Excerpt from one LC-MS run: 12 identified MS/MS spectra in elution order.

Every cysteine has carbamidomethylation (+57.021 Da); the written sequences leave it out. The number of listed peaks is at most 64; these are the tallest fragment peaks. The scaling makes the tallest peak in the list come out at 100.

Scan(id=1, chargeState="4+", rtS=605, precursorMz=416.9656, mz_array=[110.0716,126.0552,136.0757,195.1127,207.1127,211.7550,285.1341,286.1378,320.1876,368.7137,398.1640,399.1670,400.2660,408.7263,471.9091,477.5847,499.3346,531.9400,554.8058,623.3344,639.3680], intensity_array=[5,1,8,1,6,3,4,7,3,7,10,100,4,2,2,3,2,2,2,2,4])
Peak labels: 110.07 [immonium H] | 136.08 [immonium Y] | 207.11 [a2] | 400.27 [y3] | 477.58 [y12^3+] | 499.33 [y4] | 531.94 [y13^3+] | 554.81 [y9^2+] | 623.33 [y10^2+]
Peptide: AYANHMINNHVPRK, probability 90%
Calculated monoisotopic mass: 1663.8365 Da
Protein's organism: Homo sapiens

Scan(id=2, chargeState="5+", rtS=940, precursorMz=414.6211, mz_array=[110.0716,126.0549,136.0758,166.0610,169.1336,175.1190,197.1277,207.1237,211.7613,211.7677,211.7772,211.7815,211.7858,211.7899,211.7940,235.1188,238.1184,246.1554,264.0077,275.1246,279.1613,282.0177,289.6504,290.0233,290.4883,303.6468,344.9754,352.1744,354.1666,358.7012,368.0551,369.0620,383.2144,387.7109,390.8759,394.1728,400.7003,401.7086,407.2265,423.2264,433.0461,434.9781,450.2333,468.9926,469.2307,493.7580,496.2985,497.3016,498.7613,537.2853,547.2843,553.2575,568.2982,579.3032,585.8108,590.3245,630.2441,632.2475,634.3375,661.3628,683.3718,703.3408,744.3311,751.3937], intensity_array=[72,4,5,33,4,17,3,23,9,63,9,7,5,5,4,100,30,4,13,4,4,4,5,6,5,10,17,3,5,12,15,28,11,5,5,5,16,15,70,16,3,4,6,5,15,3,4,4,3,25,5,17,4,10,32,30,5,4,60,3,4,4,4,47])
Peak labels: 110.07 [immonium H] | 136.08 [immonium Y] | 169.13 [a2] | 175.12 [y1] | 197.13 [b2] | 207.12 [internal PH-CO] | 235.12 [internal PH] | 358.70 [y5^2+] | 390.88 [y9^3+] | 401.71 [b7^2+] | 407.23 [y6^2+] | 423.23 [y10^3+] | 450.23 [b8^2+] | 469.23 [internal PHPH] | 498.76 [b9^2+] | 537.29 [y8^2+] | 547.28 [b10^2+] | 568.30 [b5] | 579.30 [y14^3+] | 585.81 [y9^2+] | 634.34 [y10^2+] | 703.34 [internal PHPHPH] | 751.39 [y12^2+]
Peptide: VPHPHPHPPPYPHFTRR, probability 99%
Calculated monoisotopic mass: 2068.0656 Da
Protein's organism: Homo sapiens

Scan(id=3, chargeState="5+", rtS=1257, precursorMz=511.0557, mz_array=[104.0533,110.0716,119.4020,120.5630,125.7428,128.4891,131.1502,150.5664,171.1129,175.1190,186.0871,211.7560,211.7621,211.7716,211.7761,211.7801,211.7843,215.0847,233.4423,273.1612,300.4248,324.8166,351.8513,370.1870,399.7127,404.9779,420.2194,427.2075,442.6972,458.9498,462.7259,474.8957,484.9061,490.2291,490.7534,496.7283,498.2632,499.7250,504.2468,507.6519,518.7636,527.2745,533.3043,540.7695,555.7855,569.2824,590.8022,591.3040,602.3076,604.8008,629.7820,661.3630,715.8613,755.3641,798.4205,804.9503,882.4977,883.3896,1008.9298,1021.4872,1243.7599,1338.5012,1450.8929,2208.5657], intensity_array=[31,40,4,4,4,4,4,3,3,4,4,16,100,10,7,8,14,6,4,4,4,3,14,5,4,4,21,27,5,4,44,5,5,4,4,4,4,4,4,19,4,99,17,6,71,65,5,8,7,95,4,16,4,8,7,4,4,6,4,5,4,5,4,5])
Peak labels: 104.05 [immonium M] | 110.07 [immonium H] | 171.11 [internal AV] | 175.12 [y1] | 186.09 [internal NA] | 351.85 [y10^3+] | 370.19 [b6^2+] | 399.71 [y7^2+] | 420.22 [y4] | 427.21 [b7^2+] | 462.73 [b8^2+] | 518.76 [y10-NH3^2+] | 527.27 [y10^2+] | 533.30 [y5] | 540.77 [b10^2+] | 555.79 [y11^2+] | 569.28 [b11^2+] | 602.31 [b5] | 604.80 [b12^2+] | 661.36 [y6] | 755.36 [y16-H2O^2+] | 798.42 [y7]
Peptide: RNISMHNAVGGAMTGPGTHQLSSAR with an M+1 precursor, probability 90%
Calculated monoisotopic mass: 2549.2340 Da
Protein's organism: Homo sapiens

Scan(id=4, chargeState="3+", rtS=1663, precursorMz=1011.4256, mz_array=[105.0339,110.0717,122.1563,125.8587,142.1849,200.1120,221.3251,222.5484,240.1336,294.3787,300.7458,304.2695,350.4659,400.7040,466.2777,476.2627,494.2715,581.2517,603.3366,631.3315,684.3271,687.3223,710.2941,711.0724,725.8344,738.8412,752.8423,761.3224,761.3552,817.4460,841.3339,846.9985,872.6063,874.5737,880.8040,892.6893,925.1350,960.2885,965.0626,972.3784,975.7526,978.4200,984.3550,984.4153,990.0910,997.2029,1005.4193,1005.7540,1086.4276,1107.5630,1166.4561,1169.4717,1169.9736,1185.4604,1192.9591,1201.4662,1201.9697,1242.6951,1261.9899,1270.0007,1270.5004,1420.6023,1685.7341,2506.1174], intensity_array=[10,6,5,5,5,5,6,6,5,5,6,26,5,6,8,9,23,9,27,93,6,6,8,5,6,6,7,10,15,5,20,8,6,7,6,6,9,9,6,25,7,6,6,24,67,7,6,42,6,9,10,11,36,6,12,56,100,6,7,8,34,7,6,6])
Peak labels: 110.07 [immonium H] | 240.13 [internal PAA] | 466.28 [a5] | 476.26 [b5-H2O] | 494.27 [b5] | 581.25 [y5] | 603.34 [a6] | 631.33 [b6] | 687.32 [b14^2+] | 710.29 [y6] | 752.84 [b15^2+] | 841.33 [y7] | 972.38 [y8] | 990.09 [prec-CH4SO^3+] | 1005.42 [prec-H2O^3+] | 1005.75 [prec-NH3^3+] | 1166.46 [y10] | 1169.47 [y22-CH4SO^2+] | 1192.96 [y22-NH3^2+] | 1201.47 [y22^2+] | 1201.97 [y22^2+ 13C] | 1270.00 [y23^2+]
Peptide: AALTHHPAAMSNGNMNTM(ox)GHMMEMMGSR, probability 85%; other, probability 15%
Calculated monoisotopic mass: 3031.2472 Da
Protein's organism: Homo sapiens

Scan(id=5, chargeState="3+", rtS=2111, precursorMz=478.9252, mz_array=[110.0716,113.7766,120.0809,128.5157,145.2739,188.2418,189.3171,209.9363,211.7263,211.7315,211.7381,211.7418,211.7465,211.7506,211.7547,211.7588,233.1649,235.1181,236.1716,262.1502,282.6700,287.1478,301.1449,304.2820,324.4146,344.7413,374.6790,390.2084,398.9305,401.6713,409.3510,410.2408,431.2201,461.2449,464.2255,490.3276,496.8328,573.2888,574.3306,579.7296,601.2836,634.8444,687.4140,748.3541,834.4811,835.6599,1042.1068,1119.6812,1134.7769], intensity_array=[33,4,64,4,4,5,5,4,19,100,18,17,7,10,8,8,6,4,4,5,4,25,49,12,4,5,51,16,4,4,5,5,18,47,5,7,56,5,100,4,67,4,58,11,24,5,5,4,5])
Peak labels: 110.07 [immonium H] | 120.08 [immonium F] | 262.15 [y2] | 301.14 [b4^2+] | 374.68 [b5^2+] | 390.21 [y3] | 431.22 [b6^2+] | 461.24 [y4] | 464.23 [b3] | 573.29 [a4] | 574.33 [y5] | 601.28 [b4] | 687.41 [y6] | 748.35 [b5] | 834.48 [y7]
Peptide: (carb)-RYTHFLLAQSR, probability 99%
Calculated monoisotopic mass: 1433.7528 Da
Protein's organism: Homo sapiens

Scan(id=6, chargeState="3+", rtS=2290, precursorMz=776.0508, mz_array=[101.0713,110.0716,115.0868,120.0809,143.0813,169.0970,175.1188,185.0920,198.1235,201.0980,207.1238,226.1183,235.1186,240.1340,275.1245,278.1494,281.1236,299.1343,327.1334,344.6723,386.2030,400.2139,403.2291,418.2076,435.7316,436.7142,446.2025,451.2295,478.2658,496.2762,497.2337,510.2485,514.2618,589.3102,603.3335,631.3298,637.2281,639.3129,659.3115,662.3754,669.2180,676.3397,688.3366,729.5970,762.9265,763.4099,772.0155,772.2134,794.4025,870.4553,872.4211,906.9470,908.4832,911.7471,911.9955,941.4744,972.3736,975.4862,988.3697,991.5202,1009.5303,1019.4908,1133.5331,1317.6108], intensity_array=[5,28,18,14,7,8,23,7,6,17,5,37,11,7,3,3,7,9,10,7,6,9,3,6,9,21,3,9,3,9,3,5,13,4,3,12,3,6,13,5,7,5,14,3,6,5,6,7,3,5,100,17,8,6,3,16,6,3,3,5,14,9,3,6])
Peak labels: 101.07 [immonium Q] | 120.08 [immonium F] | 175.12 [y1] | 185.09 [internal PS] | 198.12 [internal QP-CO] | 226.12 [internal QP] | 281.12 [internal PSN-H2O] | 299.13 [internal PSN] | 344.67 [y6^2+] | 386.20 [b4] | 436.71 [y8^2+] | 446.20 [internal PSNF] | 496.28 [internal PPSLT] | 497.23 [b5-NH3] | 510.25 [y9^2+] | 514.26 [b5] | 659.31 [y12^2+] | 688.34 [y6] | 872.42 [y8] | 906.95 [y17^2+] | 908.48 [b9] | 991.52 [b10-H2O] | 1009.53 [b10] | 1019.49 [y9] | 1133.53 [y10] | 1317.61 [y12]
Peptide: TGINQPPSLTPSNFPSPNQSSR, probability 90%
Calculated monoisotopic mass: 2325.1349 Da
Protein's organism: Homo sapiens

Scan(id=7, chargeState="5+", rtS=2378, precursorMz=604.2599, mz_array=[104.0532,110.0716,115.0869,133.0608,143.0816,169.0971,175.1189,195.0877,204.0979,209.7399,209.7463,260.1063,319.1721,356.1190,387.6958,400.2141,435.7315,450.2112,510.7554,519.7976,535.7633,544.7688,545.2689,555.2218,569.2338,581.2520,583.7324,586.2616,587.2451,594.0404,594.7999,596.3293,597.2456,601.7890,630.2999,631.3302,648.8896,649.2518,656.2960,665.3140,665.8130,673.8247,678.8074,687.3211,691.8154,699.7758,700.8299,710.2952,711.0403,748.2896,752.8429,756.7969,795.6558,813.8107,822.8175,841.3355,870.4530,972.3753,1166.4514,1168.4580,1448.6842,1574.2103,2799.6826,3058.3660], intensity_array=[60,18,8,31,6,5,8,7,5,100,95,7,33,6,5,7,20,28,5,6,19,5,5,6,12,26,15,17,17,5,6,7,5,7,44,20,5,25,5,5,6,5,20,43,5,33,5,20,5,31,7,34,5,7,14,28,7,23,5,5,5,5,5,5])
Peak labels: 104.05 [immonium M] | 110.07 [immonium H] | 115.09 [a2] | 143.08 [b2] | 169.10 [internal PA] | 175.12 [y1] | 195.09 [internal GH] | 319.17 [y3] | 400.21 [b8^2+] | 435.73 [b9^2+] | 450.21 [y4] | 535.76 [b11-H2O^2+] | 544.77 [b11^2+] | 545.27 [b11^2+ 13C] | 555.22 [y9^2+] | 581.25 [y5] | 583.73 [y10^2+] | 601.79 [b12^2+] | 630.30 [b13^2+] | 631.33 [b6] | 649.25 [y11^2+] | 678.81 [b14-NH3^2+] | 687.32 [b14^2+] | 699.78 [y12^2+] | 710.30 [y6] | 748.29 [y13-NH3^2+] | 752.84 [b15^2+] | 756.80 [y13^2+] | 813.81 [y14-NH3^2+] | 841.34 [y7] | 870.45 [b9] | 972.38 [y8] | 1166.45 [y10]
Peptide: AALTHHPAAMSNGNMNTMGHMMEMMGSR with an M+1 precursor, probability 90%
Calculated monoisotopic mass: 3015.2523 Da
Protein's organism: Homo sapiens

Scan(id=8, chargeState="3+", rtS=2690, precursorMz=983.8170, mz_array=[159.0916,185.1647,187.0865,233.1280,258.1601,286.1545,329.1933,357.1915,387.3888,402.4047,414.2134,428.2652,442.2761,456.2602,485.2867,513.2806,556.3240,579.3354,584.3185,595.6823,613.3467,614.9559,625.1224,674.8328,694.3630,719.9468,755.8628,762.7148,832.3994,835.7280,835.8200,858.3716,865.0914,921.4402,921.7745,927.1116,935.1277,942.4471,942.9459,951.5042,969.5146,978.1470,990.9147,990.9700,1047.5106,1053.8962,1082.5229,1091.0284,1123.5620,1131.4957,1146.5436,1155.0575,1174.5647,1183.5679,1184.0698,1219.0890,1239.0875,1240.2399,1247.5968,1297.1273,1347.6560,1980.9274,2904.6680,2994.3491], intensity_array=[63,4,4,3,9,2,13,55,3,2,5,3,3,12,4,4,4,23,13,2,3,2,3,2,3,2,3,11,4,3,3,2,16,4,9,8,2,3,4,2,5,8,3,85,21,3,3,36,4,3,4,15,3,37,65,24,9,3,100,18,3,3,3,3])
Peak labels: 159.09 [immonium W] | 258.16 [internal WV-CO] | 286.15 [internal WV] | 329.19 [y3] | 357.19 [b3] | 414.21 [internal WVGA] | 428.27 [a4] | 442.28 [y4] | 456.26 [b4] | 485.29 [a5] | 513.28 [b5] | 556.32 [a6] | 579.34 [y5] | 584.32 [b6] | 694.36 [y6] | 755.86 [y14^2+] | 865.09 [y26^3+] | 927.11 [y27^3+] | 942.45 [b19^2+] | 942.95 [b19^2+ 13C] | 951.50 [b10-H2O] | 969.51 [b10] | 978.15 [prec-NH3^3+] | 990.97 [y19^2+] | 1047.51 [y20^2+] | 1082.52 [y21-NH3^2+] | 1091.03 [y21^2+] | 1123.56 [y11] | 1146.54 [y22-NH3^2+] | 1155.06 [y22^2+] | 1174.56 [y23-H2O^2+] | 1183.57 [y23^2+] | 1184.07 [y23^2+ 13C] | 1219.09 [y24^2+] | 1239.09 [y25-NH3^2+] | 1247.60 [y25^2+] | 1297.13 [y26^2+] | 1347.66 [y13] | 1980.93 [y19]
Peptide: GLWVGAGQSLPSSQAYSHGGLMADHLPGR, probability 99%
Calculated monoisotopic mass: 2948.4352 Da
Protein's organism: Homo sapiens

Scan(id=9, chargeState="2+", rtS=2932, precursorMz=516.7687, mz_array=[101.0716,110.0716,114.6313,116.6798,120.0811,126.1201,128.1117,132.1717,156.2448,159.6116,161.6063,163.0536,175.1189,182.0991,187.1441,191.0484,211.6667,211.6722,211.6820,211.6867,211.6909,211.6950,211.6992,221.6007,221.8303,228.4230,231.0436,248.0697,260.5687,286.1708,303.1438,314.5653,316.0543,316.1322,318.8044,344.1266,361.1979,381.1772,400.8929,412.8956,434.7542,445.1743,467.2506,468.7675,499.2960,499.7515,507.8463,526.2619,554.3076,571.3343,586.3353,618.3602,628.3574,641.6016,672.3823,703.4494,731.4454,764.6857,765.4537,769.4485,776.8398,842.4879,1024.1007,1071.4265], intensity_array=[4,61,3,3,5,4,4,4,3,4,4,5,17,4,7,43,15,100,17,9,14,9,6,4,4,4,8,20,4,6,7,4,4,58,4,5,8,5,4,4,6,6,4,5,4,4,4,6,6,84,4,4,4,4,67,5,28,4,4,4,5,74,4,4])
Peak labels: 163.05 [a1] | 175.12 [y1] | 191.05 [b1] | 248.07 [b2] | 286.17 [y4^2+] | 361.20 [y2] | 554.31 [y4-NH3] | 571.33 [y4] | 672.38 [y5] | 842.49 [y7]
Peptide: (carb)-M(ox)GLTPLWR, probability 99%
Calculated monoisotopic mass: 1031.5222 Da
Protein's organism: Homo sapiens

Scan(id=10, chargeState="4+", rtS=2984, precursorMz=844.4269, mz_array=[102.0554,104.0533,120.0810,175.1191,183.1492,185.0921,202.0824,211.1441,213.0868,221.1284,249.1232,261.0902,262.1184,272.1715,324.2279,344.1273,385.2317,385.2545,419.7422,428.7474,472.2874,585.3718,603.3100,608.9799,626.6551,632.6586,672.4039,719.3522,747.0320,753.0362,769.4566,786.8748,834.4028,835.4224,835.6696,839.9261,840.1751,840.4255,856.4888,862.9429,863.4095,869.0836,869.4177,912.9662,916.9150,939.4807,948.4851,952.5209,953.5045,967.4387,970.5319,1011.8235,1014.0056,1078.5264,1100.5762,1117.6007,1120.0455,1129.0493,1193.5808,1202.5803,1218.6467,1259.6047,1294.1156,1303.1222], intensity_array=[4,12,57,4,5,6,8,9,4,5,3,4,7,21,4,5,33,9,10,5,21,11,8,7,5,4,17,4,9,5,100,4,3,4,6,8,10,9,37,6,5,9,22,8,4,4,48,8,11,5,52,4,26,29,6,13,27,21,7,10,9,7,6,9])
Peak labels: 102.06 [immonium E] | 104.05 [immonium M] | 120.08 [immonium F] | 175.12 [y1] | 183.15 [a2] | 185.09 [internal SP] | 202.08 [internal NS] | 211.14 [b2] | 221.13 [internal TF-CO] | 249.12 [internal TF] | 261.09 [internal ME] | 262.12 [internal FN] | 272.17 [y2] | 324.23 [b3] | 385.23 [y7^2+] | 385.25 [y3] | 419.74 [y8-H2O^2+] | 428.75 [y8^2+] | 472.29 [y4] | 585.37 [y5] | 608.98 [b16^3+] | 632.66 [b17^3+] | 672.40 [y6] | 719.35 [b19^3+] | 753.04 [b20^3+] | 769.46 [y7] | 839.93 [prec-NH3^4+] | 840.18 [prec-NH3^4+ 13C] | 840.43 [prec-NH3^4+ 13C2] | 856.49 [y8] | 869.08 [b23^3+] | 869.42 [y23^3+] | 912.97 [b16^2+] | 939.48 [b17-H2O^2+] | 948.49 [b17^2+] | 952.52 [y9-H2O] | 953.50 [y9-NH3] | 970.53 [y9] | 1014.01 [b18^2+] | 1078.53 [b19^2+] | 1100.58 [y10-NH3] | 1117.60 [y10] | 1120.05 [b20-H2O^2+] | 1129.05 [b20^2+] | 1193.58 [b21-H2O^2+] | 1202.58 [b21^2+] | 1218.65 [y11] | 1259.60 [b22^2+] | 1294.12 [b23-H2O^2+] | 1303.12 [b23^2+]
Peptide: IPLPPHLCRPMPAQDTAMETFNSPSLSLPR with an M+1 precursor, probability 90%
Calculated monoisotopic mass: 3372.6781 Da
Protein's organism: Homo sapiens

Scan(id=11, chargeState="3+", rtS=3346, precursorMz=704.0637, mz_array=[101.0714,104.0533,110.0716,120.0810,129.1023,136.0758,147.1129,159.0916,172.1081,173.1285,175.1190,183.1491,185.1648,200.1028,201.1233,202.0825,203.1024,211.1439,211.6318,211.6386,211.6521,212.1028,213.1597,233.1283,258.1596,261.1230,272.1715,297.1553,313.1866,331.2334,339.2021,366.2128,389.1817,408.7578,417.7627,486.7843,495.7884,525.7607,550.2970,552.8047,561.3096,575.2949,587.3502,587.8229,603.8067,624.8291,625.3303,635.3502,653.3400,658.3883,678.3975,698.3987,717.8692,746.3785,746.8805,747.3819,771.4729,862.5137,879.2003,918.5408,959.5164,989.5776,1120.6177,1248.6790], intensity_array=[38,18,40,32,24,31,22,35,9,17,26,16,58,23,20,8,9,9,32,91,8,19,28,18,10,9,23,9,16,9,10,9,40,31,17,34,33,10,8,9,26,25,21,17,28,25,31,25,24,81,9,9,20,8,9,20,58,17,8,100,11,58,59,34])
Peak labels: 101.07 [a1] | 104.05 [immonium M] | 120.08 [immonium F] | 129.10 [y1-H2O] | 147.11 [y1] | 172.11 [a2] | 183.15 [internal PL-CO] | 200.10 [b2] | 211.14 [internal PL] | 212.10 [internal PN] | 313.19 [b3] | 331.23 [y3] | 339.20 [internal PLQ] | 366.21 [b7-H2O^2+] | 486.78 [b9-H2O^2+] | 495.79 [b9^2+] | 550.30 [internal PNPLQ] | 561.31 [b10^2+] | 587.35 [y5] | 587.82 [b11-H2O^2+] | 635.35 [b6-NH3] | 658.39 [y6] | 771.47 [y7] | 862.51 [b8] | 918.54 [y8] | 989.58 [y9] | 1120.62 [y10] | 1248.68 [y11]
Peptide: QAIKPNPLQMAFLAQQAIK, probability 99%
Calculated monoisotopic mass: 2109.1769 Da
Protein's organism: Homo sapiens

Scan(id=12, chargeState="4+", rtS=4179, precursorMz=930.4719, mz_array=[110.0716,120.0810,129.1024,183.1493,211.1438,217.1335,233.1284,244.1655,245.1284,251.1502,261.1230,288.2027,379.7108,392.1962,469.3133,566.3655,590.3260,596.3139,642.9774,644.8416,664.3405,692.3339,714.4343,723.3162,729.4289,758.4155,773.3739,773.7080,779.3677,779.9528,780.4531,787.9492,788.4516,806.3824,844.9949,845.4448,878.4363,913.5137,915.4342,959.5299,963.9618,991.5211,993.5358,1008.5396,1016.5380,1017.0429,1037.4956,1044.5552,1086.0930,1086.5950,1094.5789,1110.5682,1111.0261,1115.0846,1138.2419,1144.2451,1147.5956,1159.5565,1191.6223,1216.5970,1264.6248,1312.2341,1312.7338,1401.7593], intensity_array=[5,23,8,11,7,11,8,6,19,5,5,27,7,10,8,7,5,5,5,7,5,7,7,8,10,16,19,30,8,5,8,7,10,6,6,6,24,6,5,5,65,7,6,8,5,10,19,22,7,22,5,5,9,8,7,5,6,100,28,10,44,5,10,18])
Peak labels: 120.08 [immonium F] | 211.14 [b2-NH3] | 217.13 [internal FP-CO] | 233.13 [internal PY-CO] | 245.13 [internal FP] | 261.12 [internal PY] | 288.20 [y2] | 392.20 [internal PFF] | 469.31 [b5] | 566.37 [b6] | 596.31 [b11^2+] | 642.98 [y16^3+] | 644.84 [b12^2+] | 723.32 [internal PYPSMF] | 729.43 [b7] | 773.37 [y19^3+] | 773.71 [y19^3+ 13C] | 806.38 [y13^2+] | 913.51 [b9] | 915.43 [y15^2+] | 963.96 [y16^2+] | 1037.50 [y17^2+] | 1044.56 [b10] | 1111.03 [y18^2+] | 1159.56 [y19^2+] | 1191.62 [b11] | 1264.62 [y21^2+] | 1401.76 [b13]
Peptide: KVGALPYPSMFPLPFFPAFSQSMYPFPDRDLR, probability 90%
Calculated monoisotopic mass: 3717.8516 Da
Protein's organism: Homo sapiens

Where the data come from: Taxonomy: Homo sapiens. Recorded for this sample: strain: U2OS; material: cells; extract: SUMO-modified peptides enriched; method: Q Exactive HF, fractionated; fraction: fraction 6. The digest was prepared with trypsin. MS2 fragmentation method: HCD.